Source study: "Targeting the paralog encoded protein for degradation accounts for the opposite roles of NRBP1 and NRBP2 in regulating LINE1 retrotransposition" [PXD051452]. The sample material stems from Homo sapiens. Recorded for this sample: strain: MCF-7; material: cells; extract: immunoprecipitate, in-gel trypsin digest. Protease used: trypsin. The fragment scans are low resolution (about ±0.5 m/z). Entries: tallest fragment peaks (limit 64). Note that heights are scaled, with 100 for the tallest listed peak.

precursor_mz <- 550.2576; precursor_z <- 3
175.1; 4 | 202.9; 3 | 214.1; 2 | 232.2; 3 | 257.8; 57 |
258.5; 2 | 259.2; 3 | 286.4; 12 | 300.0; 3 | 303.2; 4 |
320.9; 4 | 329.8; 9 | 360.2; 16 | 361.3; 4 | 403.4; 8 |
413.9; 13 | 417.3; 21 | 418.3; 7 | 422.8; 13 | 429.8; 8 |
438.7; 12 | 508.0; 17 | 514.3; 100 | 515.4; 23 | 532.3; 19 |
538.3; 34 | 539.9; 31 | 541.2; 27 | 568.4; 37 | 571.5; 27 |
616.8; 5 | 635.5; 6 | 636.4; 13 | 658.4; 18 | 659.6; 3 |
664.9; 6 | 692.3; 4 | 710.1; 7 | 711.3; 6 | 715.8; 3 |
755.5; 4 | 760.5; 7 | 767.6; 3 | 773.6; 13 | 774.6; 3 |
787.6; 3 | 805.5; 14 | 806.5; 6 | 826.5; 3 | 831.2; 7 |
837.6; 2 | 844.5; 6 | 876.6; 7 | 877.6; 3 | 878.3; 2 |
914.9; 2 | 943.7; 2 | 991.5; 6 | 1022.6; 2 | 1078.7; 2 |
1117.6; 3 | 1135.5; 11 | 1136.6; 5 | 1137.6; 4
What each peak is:
175.1: y1
232.2: y2
303.2: y3
360.2: y4
417.3: y5
514.3: y6
257.8: y6++
571.5: y7
286.4: y7++
658.4: y8
329.8: y8++
773.6: y9
844.5: y10
422.8: y10++
508.0: y12++
692.3: b6
805.5: b7
403.4: b7++
876.6: b8
438.7: b8++
991.5: b9
539.9: b10++
1135.5: b11
568.4: b11++
616.8: b12++
214.1: y2-H2O
413.9: y10-H2O++
1117.6: b11-H2O
636.4: b13-H2O++
361.3: y4 isotope
418.3: y5 isotope
515.4: y6 isotope
659.6: y8 isotope
806.5: b7 isotope
877.6: b8 isotope
1136.6: b11 isotope
Leading candidate: TKEM[+15.9949]EGLADSGPGGAGR
How sure: 99%
Molecular formula: C65H109N21O27S
Calculated mass: 1647.7522 Da
Backbone bonds with an ion: 12 of 16
Neutral mass: 1647.751 Da